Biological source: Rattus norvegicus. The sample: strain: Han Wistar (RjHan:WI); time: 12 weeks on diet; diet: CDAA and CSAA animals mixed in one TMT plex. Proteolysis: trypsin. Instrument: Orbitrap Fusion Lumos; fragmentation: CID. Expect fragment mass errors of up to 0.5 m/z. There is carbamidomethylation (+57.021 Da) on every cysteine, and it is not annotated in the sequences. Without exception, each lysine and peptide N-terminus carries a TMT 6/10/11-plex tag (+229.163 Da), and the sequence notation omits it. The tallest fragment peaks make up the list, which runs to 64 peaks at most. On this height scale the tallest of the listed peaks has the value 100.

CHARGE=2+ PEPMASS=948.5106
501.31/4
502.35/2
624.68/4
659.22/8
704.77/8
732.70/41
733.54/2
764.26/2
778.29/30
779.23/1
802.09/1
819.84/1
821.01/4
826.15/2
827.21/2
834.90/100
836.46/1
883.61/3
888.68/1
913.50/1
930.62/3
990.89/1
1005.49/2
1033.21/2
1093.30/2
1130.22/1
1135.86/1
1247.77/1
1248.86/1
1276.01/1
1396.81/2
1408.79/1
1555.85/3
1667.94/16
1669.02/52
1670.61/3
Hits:
1. ASLPPFYELCFIPL	85%
PTMs: only the fixed ones; Elemental formula: C90[13C]4H139N16[15N]O22S; Mass error: -2.1 ppm; Matched intensity: 7%; Bond coverage: 2 of 13; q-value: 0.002; Measured neutral mass: 1895.007 Da; Order not fixed by the main ion series: A1-L3, P4-I12, P13-L14
Fragment assignments:
501.31: b3
502.35: b3 isotope
1667.94: b12